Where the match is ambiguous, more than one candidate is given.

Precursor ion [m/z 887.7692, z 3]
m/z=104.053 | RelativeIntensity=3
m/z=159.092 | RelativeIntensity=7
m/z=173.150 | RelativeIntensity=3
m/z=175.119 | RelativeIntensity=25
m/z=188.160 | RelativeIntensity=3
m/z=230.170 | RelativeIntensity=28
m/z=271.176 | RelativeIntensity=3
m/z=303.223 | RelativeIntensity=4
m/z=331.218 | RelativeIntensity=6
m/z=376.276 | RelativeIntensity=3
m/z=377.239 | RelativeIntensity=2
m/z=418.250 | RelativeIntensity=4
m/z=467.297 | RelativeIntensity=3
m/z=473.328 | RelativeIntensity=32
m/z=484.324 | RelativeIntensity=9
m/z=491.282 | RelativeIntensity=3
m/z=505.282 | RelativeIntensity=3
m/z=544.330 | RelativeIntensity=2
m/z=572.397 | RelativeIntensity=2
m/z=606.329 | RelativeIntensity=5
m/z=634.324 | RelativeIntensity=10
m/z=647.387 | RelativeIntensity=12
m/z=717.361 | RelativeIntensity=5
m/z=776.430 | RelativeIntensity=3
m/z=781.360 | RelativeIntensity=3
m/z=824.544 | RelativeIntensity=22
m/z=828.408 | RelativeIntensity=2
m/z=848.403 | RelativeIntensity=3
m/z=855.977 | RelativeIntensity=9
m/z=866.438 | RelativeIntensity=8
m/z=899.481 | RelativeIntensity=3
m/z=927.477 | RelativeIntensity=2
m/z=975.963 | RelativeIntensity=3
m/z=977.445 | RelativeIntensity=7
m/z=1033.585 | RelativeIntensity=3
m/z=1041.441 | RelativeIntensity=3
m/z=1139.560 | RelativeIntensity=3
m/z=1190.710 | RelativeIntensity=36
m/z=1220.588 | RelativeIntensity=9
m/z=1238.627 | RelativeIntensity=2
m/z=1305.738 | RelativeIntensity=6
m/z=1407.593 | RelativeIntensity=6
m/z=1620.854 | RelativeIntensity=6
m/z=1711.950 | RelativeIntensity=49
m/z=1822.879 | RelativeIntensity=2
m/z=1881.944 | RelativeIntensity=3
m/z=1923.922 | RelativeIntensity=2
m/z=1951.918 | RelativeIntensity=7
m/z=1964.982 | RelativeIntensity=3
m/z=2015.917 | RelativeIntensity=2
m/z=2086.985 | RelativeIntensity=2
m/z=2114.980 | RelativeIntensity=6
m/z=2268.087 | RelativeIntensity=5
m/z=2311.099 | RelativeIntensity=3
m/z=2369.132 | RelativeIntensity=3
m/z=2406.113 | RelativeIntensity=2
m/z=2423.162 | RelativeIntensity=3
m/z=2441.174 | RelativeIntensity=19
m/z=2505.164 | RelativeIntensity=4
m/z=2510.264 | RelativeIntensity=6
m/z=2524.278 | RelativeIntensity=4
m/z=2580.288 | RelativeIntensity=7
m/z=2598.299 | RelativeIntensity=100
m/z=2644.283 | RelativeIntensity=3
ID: (tmt)-TSSEM(ox)MEWEDGK(tmt)EYPVIR, almost certain
Modifications: a TMT 6/10/11-plex tag on the N-terminus, oxidation on M5 and a TMT 6/10/11-plex tag on K12
Formula: C110[13C]8H183N25[15N]2O38S2
Mass error: -0.4 ppm
Matched intensity: 38%
Bonds covered: 12 of 17
Protein match: Large ribosomal subunit protein bL31B (rpmE2, P66195)
Taxon: Staphylococcus aureus
Neutral mass: 2660.286 Da
Order taken from the database: M6-E7, W8-E9, G11-K12, P15-I17
Interpreted peaks: 1190.710 y_8; 230.170 whole tag; 175.119 y_1; 647.387 y_5; 634.324 b_4; 484.324 y_4; 866.438 p-CH4SO^3; 977.445 b_7-CH4SO; 159.092 imm W; 331.218 b_1; 1305.738 y_9; 1407.593 b_10-CH4SO; 1620.854 y_11; 717.361 b_5-CH4SO; 606.329 a_4; 418.250 b_2; 303.223 a_1; 505.282 b_3; 271.176 y_2-NH3; 467.297 y_4-NH3; 776.430 y_6; 848.403 b_6-CH4SO; 781.360 b_5; 104.053 imm M; 1041.441 b_7; 544.330 int(GK(tmt)E)

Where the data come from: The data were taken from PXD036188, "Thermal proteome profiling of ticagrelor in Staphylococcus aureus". The sample comes from Staphylococcus aureus. Experimental condition: tmt mix: ticagrelor doses and temperatures (2D thermal proteome profiling). Cleaved with trypsin. What were the spectra measured on? Q Exactive.